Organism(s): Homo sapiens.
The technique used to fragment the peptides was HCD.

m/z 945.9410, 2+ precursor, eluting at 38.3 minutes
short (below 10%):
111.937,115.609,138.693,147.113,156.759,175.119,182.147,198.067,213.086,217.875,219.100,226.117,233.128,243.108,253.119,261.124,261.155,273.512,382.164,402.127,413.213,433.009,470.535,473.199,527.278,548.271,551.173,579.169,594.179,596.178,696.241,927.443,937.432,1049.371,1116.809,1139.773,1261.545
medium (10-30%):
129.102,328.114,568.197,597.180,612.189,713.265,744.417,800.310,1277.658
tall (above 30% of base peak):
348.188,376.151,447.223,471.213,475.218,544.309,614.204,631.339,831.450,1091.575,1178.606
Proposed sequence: PDDGNDVSPYSLSPVSNK
Est. probability: 0.99
Modifications: none
Molecular formula: C80H123N21O32
Precursor mass error: +1.7 ppm
Matched intensity: 67%
Bond coverage: 12 of 17
Source protein: Fizzy-related protein homolog (FZR1, Q9UM11)
Protein positions: 139-156
Protein's organism: Homo sapiens
Observed mass: 1889.867 Da
Residues whose order the peaks leave open: P1-D2, G4-D6, P9-Y10, P14-V15
Fragment matches: y1 = 147.113, y2 = 261.155, y3 = 348.188, y5 = 544.309, y6 = 631.339, y7 = 744.417, y8 = 831.450, y10 = 1091.575, y11 = 1178.606, y12 = 1277.658, b2 = 213.086, b3 = 328.114, b6 = 614.204, b7 = 713.265, b8 = 800.310, y1-H2O = 129.102, y5-NH3 = 527.278, b6-NH3 = 597.180, b7-NH3 = 696.241, precursor-NH3(2+) = 937.432, int. PY-CO = 233.128, int. PY = 261.124, int. DDGN = 402.127, int. VSPY = 447.223, int. PYSLS = 548.271